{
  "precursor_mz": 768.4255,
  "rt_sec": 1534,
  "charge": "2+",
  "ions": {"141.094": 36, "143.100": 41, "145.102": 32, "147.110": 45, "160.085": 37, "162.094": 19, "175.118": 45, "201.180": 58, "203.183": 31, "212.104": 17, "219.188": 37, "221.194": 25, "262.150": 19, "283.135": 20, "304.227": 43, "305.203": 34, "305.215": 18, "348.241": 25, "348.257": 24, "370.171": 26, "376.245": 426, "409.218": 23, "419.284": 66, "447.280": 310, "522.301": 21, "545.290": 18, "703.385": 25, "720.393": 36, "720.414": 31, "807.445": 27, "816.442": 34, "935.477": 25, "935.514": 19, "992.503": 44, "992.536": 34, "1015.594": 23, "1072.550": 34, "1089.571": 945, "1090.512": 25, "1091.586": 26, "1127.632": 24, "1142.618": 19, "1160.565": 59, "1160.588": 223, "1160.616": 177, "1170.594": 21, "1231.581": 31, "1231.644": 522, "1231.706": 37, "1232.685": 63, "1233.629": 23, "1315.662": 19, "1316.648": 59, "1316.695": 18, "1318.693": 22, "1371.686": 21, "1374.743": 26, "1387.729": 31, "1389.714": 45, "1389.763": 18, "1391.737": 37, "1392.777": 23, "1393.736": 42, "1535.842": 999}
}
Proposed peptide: (itraq8)-AAPGGASPTIFSR
Confidence: secure
PTMs: an iTRAQ 8-plex tag on the N-terminus
Formula: C61[13C]7H110N19[15N]O20
Precursor error: -3.0 ppm
Intensity explained: 62%
Backbone bonds with an ion: 10 of 12
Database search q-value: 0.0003
From protein: Adenosine 5'-monophosphoramidase HINT2 (Hint2, Q9D0S9)
Residues: 46-58
Protein's organism: Mus musculus
Order not shown by the fragments: G5-A6, P8-T9
Annotated peaks: y_1 = 175.118, internal PGG = 212.104, y_2 = 262.150, a_1 = 348.257, internal PGGAS = 370.171, b_1 = 376.245, y_3 = 409.218, a_2 = 419.284, b_2 = 447.280, y_4 = 522.301, y_11^2 = 545.290, y_6-NH3 = 703.385, y_6 = 720.414, y_7 = 807.445, b_7 = 816.442, y_9 = 935.477, y_10 = 992.503, y_11-NH3 = 1072.550, y_11 = 1089.571, b_10 = 1127.632, y_12 = 1160.616, p = 1535.842

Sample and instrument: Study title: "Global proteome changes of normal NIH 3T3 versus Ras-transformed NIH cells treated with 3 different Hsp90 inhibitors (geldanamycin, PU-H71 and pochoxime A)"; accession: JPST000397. Sample source (organism): Mus musculus. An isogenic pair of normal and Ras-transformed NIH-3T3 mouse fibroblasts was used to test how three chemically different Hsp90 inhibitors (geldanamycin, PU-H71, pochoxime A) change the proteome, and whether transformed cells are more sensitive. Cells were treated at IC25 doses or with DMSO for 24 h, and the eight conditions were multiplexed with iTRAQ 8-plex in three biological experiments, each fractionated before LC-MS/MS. The sample: material: cultured fibroblast cells; time: 24 h treatment; medium: DMEM with 10% fetal bovine serum; mixed in run: normal NIH-3T3 and Ras-transformed NIH-3T3 cells treated with vehicle (DMSO), geldanamycin, PU-H71 or pochoxime A. Digested with trypsin. The instrument was TripleTOF 5600.